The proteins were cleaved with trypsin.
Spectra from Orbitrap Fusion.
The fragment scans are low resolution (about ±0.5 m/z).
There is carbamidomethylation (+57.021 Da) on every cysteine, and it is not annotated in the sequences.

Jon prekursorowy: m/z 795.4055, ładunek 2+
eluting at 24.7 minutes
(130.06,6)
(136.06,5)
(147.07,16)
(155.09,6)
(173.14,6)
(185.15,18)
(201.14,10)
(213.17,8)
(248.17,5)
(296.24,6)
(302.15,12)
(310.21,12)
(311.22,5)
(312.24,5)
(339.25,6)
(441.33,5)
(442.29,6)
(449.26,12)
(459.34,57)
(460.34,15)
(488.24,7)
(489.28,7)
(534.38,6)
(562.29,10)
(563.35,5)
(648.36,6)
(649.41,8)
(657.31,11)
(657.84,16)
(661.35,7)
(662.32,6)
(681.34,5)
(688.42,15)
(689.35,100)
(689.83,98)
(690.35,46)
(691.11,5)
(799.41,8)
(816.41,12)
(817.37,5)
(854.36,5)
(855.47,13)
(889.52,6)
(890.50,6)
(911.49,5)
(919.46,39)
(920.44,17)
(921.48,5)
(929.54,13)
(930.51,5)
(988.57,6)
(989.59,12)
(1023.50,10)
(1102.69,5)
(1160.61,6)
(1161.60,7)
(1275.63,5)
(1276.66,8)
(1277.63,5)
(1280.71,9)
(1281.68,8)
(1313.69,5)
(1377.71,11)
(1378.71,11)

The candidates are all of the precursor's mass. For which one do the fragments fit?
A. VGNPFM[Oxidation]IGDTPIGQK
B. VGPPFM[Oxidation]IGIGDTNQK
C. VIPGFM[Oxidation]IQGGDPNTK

Candidate C: VIPGFM[Oxidation]IQGGDPNTK.

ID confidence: confident
What each peak is:
  689.35 y13^2+
  459.34 y4
  185.15 a2
  147.07 y1
  460.34 y4 iso1
  688.42 y7
  929.54 y9
  816.41 y8
  310.21 b3
  1378.71 y13 iso1
  1377.71 y13
  1280.71 y12
  1281.68 y12 iso1
  799.41 y8-17
  213.17 b2
  661.35 b6
  130.06 y1-17
  442.29 y4-17
  339.25 a4
  988.57 a10
  817.37 y8 iso1
  930.51 y9 iso1
  441.33 y4-18
  248.17 y2
  911.49 y9-18